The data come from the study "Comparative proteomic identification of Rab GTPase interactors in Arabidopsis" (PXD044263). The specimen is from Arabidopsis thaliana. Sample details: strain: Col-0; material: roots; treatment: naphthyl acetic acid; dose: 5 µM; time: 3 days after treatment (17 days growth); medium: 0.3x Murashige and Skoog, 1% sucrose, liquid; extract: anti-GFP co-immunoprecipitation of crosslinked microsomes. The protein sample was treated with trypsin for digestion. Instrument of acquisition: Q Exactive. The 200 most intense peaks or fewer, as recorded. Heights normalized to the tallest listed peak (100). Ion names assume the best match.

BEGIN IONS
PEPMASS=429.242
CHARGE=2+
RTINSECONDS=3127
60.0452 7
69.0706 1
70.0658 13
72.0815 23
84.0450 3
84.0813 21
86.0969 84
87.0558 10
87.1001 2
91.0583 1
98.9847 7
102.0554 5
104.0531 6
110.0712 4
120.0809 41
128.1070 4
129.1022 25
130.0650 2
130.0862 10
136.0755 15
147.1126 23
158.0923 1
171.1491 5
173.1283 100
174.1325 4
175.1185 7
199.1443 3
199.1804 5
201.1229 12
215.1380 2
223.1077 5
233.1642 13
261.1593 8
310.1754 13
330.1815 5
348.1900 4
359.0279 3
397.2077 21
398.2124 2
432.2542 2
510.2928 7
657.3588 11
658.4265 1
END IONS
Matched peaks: {"173.1283": "a2+", "86.0969": "imm L/I", "120.0809": "imm F", "129.1022": "y1-H2O+", "147.1126": "y1+", "397.2077": "y3+", "84.0813": "imm K-NH3", "136.0755": "imm Y", "310.1754": "y2+", "233.1642": "internal LF-CO", "201.1229": "b2+", "657.3588": "y5+", "130.0862": "y1-NH3+", "261.1593": "internal LF", "510.2928": "y4+", "60.0452": "a1+", "330.1815": "b3-H2O+", "174.1325": "a2+ iso1", "348.1900": "b3+", "87.1001": "imm L/I iso1", "398.2124": "y3+ iso1"}
Best candidate: SLFISYK
Reliability: 0.99
Mods: none
Theoretical neutral mass: 856.4695 Da
Cleavages seen: 5 of 6
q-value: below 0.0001
Protein match: At4g31130 (At4g31130, Q9M089)
Position in protein: 73-79
Precursor neutral mass: 856.469 Da
Order not fixed by the main ion series: S1-L2